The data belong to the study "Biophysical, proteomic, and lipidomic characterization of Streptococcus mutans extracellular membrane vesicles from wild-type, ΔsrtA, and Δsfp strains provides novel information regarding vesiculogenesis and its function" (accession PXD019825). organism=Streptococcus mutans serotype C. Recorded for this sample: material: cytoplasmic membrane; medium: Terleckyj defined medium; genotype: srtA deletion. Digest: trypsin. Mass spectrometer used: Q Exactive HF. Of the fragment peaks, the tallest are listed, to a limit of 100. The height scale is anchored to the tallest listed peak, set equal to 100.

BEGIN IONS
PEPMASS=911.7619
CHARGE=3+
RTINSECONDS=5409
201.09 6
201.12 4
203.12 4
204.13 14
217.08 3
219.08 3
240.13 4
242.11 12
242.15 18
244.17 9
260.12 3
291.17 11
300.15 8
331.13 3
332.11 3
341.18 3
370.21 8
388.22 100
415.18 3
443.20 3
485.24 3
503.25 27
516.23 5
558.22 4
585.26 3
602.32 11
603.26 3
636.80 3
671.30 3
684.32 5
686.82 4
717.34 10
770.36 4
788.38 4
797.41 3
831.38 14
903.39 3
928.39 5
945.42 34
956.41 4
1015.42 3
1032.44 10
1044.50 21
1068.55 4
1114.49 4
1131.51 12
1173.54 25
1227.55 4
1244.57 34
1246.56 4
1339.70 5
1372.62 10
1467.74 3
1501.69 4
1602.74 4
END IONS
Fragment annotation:
y2 +GK 204.13
y3 +S 291.17
y4 +P 388.22
y5 +D 503.25
y6 +V 602.32
y7 +D 717.34
y8 +N 831.38
y9 +N 945.42
y10 +V 1044.50
y11 +E 1173.54
y12 +A 1244.57
y15 +GTV 1501.69
y16 +T 1602.74
b3 +ALD 300.15
b4 +D 415.18
b5 +T 516.23
b6 +S 603.26
b10 1032.44
b11 +V 1131.51
y4-H2O 370.21
y5-H2O 485.24
y9-NH3 928.39
y12-NH3 1227.55
b7-H2O 684.32
b10-NH3 1015.42
b11-NH3 1114.49
b14-H2O 1372.62
AE internal 201.09
VT internal 201.12
DT internal 217.08
PSG internal 242.11
TGT internal 260.12
NSE internal 331.13
DDT internal 332.11
Shortlist:
  ALDDTSVNSEVTGTVAEVNNDVDPSGK	very high, 99%
Mods: none
Elemental formula: C111H181N31O49
Intensity explained: 82%
Backbone bonds with an ion: 18 of 26
Taxon: Streptococcus mutans
Precursor neutral mass: 2732.264 Da